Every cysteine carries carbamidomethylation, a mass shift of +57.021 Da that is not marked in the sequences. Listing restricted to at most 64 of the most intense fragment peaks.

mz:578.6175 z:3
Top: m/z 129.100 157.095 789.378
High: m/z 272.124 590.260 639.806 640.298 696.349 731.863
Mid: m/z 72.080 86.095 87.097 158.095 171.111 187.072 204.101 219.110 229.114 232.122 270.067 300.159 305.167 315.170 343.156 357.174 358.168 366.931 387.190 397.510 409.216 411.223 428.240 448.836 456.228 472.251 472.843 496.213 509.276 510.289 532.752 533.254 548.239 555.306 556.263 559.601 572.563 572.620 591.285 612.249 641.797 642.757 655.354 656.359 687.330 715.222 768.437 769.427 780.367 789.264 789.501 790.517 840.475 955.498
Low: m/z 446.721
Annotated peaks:
y9++	532.752
y10++	590.260
y11++	639.806
y12++	696.349
y13++	731.863
y14++	789.378
b2+	157.095
b3+	272.124
b4+	343.156
b6+	555.306
b15++	780.367
y1-NH3+	158.095
y2-NH3+	305.167
y12-H2O++	687.330
a2+	129.100
parent-H2O+++	572.620
internal-DA	187.072
internal-AF	219.110
immonium V	72.080
immonium L/I	86.095
y9++ isotope	533.254
Suggested sequence: GVDALVDGDLDRDAFR
Chance of being right: 0.90
Calculated monoisotopic mass: 1732.8380 Da
Precursor mass error: -4.2 ppm
Bonds covered: 7 of 15
Source protein: Zinc-dependent metalloprotease (HFX_2780, I3R896)
Residues: 199-214
Organism: Haloferax mediterranei
Observed mass: 1732.831 Da
Residues whose order the peaks leave open: G1-V2, G8-F15

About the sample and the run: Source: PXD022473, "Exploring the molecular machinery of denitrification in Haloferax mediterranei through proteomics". Species of origin: Haloferax mediterranei ATCC 33500. Recorded for this sample: strain: R-4 (ATCC 33500); material: membrane fraction (detergent micelles); genotype: wild type; treatment: anaerobic with 50 mM nitrate (denitrifying); time: 6 days anaerobic incubation; medium: 20% salt water with 0.5% yeast extract; extract: Triton X-100 solubilised membrane proteins; method: reversed-phase peptide LC, positive ESI QTOF, Auto MS/MS. Peptides were generated by digestion with trypsin. The technique used to fragment the peptides was CID.